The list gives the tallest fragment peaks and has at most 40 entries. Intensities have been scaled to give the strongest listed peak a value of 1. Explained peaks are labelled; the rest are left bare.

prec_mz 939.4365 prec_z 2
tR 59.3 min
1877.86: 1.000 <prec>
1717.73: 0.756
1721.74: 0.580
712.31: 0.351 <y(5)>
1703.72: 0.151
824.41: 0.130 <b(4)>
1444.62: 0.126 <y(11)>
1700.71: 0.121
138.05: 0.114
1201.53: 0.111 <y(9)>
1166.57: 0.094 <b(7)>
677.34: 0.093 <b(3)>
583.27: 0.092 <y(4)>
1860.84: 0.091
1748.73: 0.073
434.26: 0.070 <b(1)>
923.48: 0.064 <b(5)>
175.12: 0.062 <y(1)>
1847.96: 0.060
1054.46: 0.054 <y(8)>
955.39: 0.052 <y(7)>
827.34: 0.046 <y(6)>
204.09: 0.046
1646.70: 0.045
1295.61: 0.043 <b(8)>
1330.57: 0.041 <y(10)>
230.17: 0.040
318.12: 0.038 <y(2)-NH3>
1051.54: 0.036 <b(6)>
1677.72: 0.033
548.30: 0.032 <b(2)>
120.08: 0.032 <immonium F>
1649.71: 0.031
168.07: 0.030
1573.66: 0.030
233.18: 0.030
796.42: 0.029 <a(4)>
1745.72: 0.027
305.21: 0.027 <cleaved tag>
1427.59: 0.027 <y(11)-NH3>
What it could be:
- (tmtpro)-ENEFVQDEFTC(cam)R (99%)
Mods: a TMTpro tag on the N-terminus and carbamidomethylation on C11; Calculated mass: 1876.8586 Da; Precursor mass error: -0.1 ppm; Intensity explained: 54%; Backbone bonds with an ion: 9 of 11; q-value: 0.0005; From protein: Metabotropic glutamate receptor 1 (Grm1, P23385); Residues: 552-563; Species: Rattus norvegicus; Order not fixed by the main ion series: F9-C11

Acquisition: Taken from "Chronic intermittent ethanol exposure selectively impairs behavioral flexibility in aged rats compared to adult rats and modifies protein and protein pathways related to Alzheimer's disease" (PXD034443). Origin (species): Rattus norvegicus. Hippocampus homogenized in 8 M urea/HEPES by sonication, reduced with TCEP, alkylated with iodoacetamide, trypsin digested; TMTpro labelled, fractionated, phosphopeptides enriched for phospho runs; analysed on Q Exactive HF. Cleaved with trypsin. Analysis was carried out on Q Exactive HF.